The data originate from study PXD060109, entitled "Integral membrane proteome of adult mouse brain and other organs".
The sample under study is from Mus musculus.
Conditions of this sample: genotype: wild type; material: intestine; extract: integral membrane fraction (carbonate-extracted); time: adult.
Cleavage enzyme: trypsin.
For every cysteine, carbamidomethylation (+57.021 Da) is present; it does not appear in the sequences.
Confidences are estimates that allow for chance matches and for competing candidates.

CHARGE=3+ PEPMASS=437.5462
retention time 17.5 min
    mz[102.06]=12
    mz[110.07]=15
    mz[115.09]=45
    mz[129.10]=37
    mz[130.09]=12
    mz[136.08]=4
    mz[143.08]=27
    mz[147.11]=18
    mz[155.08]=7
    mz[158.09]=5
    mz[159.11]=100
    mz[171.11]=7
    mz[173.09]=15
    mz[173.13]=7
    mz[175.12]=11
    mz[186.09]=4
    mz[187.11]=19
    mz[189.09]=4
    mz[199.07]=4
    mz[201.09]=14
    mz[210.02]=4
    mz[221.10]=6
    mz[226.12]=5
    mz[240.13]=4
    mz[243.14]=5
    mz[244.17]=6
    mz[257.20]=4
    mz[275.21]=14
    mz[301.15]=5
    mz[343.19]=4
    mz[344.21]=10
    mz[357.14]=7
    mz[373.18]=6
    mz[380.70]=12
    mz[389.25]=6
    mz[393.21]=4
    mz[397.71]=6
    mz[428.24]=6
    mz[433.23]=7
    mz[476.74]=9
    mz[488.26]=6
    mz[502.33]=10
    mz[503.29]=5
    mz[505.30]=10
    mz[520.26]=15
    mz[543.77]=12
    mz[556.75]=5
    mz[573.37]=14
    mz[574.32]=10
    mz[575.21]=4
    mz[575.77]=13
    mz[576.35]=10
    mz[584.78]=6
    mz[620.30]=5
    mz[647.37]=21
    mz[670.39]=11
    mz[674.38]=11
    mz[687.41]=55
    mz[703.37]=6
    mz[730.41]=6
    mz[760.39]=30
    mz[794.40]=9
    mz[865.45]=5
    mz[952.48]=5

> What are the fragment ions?
y1 (147.11), y2 (275.21), y4 (505.30), y6 (647.37), y7 (794.40), y7++ (397.71), y8 (865.45), y8++ (433.23), y9 (952.48), y9++ (476.74), y10++ (520.26), y11++ (584.78), y12++ (620.30), b2 (143.08), y1-H2O (129.10), y1-NH3 (130.09), y2-H2O (257.20), y7-CH4SO (730.41), y10-CH4SO++ (488.26), y11-H2O++ (575.77), a2 (115.09), immonium E (102.06)

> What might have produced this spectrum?
1) AAESSAM[+15.9949]AATEKK [confident, 99%]